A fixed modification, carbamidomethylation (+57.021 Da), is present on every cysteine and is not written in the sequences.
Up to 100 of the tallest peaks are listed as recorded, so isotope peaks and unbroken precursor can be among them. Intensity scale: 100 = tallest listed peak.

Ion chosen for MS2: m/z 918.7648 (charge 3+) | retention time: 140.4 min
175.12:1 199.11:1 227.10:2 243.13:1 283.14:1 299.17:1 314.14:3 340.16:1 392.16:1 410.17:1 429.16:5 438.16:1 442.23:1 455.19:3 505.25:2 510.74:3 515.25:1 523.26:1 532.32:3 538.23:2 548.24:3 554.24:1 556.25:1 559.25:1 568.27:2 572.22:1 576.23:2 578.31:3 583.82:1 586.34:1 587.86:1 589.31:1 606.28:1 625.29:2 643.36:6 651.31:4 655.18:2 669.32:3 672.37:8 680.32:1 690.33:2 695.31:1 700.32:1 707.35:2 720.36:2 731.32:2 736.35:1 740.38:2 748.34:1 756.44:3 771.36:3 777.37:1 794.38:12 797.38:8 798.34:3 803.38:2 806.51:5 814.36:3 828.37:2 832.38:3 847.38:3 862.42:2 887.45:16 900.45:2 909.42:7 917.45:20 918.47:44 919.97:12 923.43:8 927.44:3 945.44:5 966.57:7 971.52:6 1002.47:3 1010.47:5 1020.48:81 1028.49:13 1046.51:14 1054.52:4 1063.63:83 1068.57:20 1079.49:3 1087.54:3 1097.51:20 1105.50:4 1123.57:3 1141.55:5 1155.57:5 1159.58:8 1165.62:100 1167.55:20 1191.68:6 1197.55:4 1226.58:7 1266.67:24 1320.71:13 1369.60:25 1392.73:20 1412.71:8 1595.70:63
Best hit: EDEKGTATLTIPESDFPESEQQFR (near certain, 99%)
Modified residues: none
Chemical formula: C118H180N30O46
Theoretical neutral mass: 2753.2668 Da
Share of listed intensity explained: 35%
Backbone bonds with an ion: 13 of 23
Protein's organism: Toxoplasma gondii
Stretches of unproven order: E1-A7, P12-E13, S14-D15, Q21-F23
Marked peaks: 175.12 y1 | 429.16 int PESD | 510.74 y8²⁺ | 515.25 b10-NH3²⁺ | 576.23 int PESDF | 578.31 y4 | 690.33 y5-NH3 | 707.35 y5 | 731.32 b7 | 777.37 y6-NH3 | 794.38 y6 | 798.34 y13²⁺ | 814.36 b8-H2O | 832.38 b8 | 923.43 y7 | 927.44 b9-H2O | 945.44 b9 | 1002.47 y8-H2O | 1020.48 y8 | 1028.49 b10-H2O | 1046.51 b10 | 1141.55 b11-H2O | 1159.58 b11 | 1167.55 y9 | 1369.60 y11 | 1595.70 y13
Probably co-isolated: DGPNALTPPPTTPEWIK/2 at m/z 917.48, with 455.19 b5 | 669.32 b7 | 672.37 y5 | 971.52 y8 | 1068.57 y9 | 1165.62 y10 | 1266.67 y11

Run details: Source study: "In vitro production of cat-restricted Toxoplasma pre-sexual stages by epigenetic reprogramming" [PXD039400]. The study covers Homo sapiens and Toxoplasma gondii RH. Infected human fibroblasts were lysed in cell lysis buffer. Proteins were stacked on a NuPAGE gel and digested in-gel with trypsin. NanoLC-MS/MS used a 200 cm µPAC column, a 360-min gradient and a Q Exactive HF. Conditions of this sample: strain: RH AP2XII-1 mAID / AP2XI-2 mAID; material: infected human foreskin fibroblast cells; genotype: AP2XII-1 and AP2XI-2 conditional double knockdown (auxin-inducible degron); treatment: indole-3-acetic acid (AP2 depletion); time: 48 h; medium: DMEM with 10% fetal bovine serum. Cleaved with trypsin. MS instrument: Q Exactive HF.